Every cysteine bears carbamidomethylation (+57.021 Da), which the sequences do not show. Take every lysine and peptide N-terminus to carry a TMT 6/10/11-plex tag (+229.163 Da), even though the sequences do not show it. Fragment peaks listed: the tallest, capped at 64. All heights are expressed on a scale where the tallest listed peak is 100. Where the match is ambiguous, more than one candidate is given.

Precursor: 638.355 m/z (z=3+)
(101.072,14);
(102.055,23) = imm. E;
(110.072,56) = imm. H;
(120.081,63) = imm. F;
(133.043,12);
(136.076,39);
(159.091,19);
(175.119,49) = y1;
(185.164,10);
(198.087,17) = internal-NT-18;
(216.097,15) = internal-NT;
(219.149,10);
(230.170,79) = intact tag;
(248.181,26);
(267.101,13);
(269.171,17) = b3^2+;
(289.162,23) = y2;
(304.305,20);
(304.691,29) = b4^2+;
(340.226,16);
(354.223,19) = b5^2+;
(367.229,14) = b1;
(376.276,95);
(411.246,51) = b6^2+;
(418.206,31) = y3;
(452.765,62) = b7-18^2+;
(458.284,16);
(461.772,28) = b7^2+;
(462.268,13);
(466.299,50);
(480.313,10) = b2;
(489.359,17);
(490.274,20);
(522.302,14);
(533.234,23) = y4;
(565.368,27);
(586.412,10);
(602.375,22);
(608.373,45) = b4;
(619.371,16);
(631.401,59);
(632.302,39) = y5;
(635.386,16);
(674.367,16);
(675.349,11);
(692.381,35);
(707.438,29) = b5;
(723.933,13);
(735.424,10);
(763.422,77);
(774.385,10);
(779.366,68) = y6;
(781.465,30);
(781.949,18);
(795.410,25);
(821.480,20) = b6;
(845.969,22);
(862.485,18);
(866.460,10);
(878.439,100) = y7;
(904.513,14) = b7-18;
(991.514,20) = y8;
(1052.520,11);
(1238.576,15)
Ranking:
  HLGAVNTIVFVDENR: high
Molecular formula: C82[13C]4H138N23[15N]O25
Theoretical neutral mass: 1912.0370 Da
Share of listed intensity explained: 52%
Bond coverage: 14 of 14
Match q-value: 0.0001
Order not fixed by the main ion series: none

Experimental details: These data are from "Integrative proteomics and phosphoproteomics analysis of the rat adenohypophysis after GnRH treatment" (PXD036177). Sampled organism(s): Rattus norvegicus. The sample: material: adenohypophysis; multiplexed conditions: negative control and GnRH (gonadorelin) treated. Protein cleavage by trypsin. Acquisition: HCD on Q Exactive HF.